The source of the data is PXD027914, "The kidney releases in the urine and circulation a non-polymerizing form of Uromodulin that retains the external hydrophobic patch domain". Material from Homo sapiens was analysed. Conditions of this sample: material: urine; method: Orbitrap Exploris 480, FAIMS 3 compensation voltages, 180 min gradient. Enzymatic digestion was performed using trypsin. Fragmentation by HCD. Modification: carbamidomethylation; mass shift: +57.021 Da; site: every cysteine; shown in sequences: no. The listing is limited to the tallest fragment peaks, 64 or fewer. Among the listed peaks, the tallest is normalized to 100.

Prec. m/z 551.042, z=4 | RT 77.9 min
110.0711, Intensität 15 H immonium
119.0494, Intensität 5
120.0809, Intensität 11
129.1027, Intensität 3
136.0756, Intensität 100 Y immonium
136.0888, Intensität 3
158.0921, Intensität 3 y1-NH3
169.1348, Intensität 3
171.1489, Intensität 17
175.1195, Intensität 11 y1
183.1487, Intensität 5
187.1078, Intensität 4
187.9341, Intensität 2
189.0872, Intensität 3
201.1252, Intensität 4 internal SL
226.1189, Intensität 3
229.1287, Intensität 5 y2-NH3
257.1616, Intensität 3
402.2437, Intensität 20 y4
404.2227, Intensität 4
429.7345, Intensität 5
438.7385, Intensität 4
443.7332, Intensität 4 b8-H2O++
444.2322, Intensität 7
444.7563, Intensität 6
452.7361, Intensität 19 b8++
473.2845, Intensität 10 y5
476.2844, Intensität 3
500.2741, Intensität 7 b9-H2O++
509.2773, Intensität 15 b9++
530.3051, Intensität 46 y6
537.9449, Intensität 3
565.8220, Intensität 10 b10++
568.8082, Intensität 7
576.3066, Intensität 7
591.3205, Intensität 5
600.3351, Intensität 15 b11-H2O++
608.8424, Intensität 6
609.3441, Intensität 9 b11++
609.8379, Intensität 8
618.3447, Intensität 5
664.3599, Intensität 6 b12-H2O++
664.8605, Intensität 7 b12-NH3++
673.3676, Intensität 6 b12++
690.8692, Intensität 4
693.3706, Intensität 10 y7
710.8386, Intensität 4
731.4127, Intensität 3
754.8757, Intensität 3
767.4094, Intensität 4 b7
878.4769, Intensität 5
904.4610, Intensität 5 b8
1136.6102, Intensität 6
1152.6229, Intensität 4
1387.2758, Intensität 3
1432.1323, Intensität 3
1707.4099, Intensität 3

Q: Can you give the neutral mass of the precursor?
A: Computed: 2200.139 Da. Method: (m/z − 1.00728) × 4.

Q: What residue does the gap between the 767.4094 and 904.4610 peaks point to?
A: Peak-to-peak difference 137.0516; matches histidine (H), residue mass 137.0589.

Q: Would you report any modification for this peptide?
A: Modifications to report: none.

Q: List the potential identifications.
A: {"EPRPSLSHLLSQYYGAGVAR": "confident, 99%"}